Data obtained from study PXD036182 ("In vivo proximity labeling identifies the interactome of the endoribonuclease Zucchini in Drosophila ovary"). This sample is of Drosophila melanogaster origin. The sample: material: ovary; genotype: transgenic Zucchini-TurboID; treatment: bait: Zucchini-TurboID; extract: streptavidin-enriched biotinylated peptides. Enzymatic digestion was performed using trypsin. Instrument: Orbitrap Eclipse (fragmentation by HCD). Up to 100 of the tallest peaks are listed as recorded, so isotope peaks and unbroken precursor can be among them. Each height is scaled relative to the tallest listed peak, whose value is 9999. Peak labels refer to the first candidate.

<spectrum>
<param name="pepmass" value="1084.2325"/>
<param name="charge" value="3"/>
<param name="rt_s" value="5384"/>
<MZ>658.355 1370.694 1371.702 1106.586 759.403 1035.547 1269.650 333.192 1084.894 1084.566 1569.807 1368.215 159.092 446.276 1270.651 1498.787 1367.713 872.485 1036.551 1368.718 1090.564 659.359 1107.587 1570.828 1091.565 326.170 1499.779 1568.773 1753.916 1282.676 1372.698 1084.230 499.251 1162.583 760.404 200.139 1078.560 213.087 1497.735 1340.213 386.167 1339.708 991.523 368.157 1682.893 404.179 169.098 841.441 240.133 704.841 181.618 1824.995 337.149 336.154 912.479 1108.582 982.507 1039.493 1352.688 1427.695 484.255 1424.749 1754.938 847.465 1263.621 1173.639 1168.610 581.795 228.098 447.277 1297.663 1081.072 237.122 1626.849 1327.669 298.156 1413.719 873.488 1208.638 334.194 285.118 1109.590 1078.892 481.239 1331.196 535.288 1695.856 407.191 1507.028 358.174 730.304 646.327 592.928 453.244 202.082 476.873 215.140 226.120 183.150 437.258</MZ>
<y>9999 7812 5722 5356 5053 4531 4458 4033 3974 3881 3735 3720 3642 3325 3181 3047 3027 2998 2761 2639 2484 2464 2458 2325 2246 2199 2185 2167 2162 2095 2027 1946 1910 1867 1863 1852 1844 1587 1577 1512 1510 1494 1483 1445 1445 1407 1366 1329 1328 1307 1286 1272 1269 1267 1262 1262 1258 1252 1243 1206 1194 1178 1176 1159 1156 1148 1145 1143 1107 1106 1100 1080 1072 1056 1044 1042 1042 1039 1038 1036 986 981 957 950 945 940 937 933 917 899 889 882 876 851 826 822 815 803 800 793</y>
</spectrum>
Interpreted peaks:
* 333.192 = y2
* 446.276 = y3
* 658.355 = y5
* 759.403 = y6
* 872.485 = y7
* 1035.547 = y8
* 1106.586 = y9
* 1269.650 = y10
* 1370.694 = y11
* 1498.787 = y12
* 1569.807 = y13
* 1682.893 = y14
* 1824.995 = y16
* 1208.638 = y21^2
* 1367.713 = y24^2
* 404.179 = b5
* 1162.583 = b12
* 581.795 = b12^2
* 1263.621 = b13
* 1497.735 = b15
* 1568.773 = b16
* 841.441 = b17^2
* 991.523 = b20^2
* 1352.688 = y11-18
* 228.098 = b3-18
* 285.118 = b4-18
* 386.167 = b5-18
* 499.251 = b6-18
* 704.841 = b14-18^2
* 982.507 = b20-18^2
* 1078.560 = parent-17^3
* 1084.230 = parent^3
* 200.139 = int AK
* 213.087 = int PD
* 215.140 = int TL
* 326.170 = int PDL
* 336.154 = int ATY
* 407.191 = int ATYA
* 159.092 = immonium W
* 334.194 = y2 13C
* 447.277 = y3 13C
* 659.359 = y5 13C
* 760.404 = y6 13C
* 873.488 = y7 13C
* 1036.551 = y8 13C
* 1078.892 = parent-17^3 13C
* 1084.566 = parent^3 13C
* 1084.894 = parent^3 13C2
* 1107.587 = y9 13C
* 1108.582 = y9 13C2
* 1109.590 = y9 13C3
* 1270.651 = y10 13C
* 1368.215 = y24^2 13C
* 1368.718 = y24^2 13C2
* 1371.702 = y11 13C
* 1372.698 = y11 13C2
* 1499.779 = y12 13C
Best hit: GSTGTLGNFAK[Carbamidomethyl]ATYAAIAKTYAYLTPDLWK
Probability: 70%
Neutral mass: 3249.676 Da